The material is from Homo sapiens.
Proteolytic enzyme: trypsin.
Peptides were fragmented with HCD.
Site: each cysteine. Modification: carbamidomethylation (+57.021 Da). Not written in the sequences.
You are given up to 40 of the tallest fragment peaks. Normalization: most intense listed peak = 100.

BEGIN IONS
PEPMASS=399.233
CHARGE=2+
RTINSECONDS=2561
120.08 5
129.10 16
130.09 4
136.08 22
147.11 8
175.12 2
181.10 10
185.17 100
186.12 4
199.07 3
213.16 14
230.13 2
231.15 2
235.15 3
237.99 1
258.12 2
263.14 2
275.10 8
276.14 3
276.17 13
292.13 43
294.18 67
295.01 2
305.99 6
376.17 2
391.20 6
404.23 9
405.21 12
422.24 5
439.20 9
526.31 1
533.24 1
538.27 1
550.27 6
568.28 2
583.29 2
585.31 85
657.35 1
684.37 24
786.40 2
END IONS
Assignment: LVYQFK
Chance of being right: 99%
Elemental formula: C40H60N8O9 | Theoretical neutral mass: 796.4483 Da | Stretches of unproven order: none
Annotated peaks:
| m/z | ion |
|---|---|
| 120.08 | F immonium |
| 129.10 | y1-H2O |
| 130.09 | y1-NH3 |
| 136.08 | Y immonium |
| 147.11 | y1 |
| 185.17 | a2 |
| 213.16 | b2 |
| 235.15 | int(VY-CO) |
| 263.14 | int(VY) |
| 276.14 | int(QF) |
| 276.17 | y2-H2O |
| 292.13 | int(YQ) |
| 294.18 | y2 |
| 391.20 | int(VYQ) |
| 404.23 | y3-H2O |
| 405.21 | y3-NH3 |
| 422.24 | y3 |
| 439.20 | int(YQF) |
| 538.27 | int(VYQF) |
| 568.28 | y4-NH3 |
| 585.31 | y4 |
| 684.37 | y5 |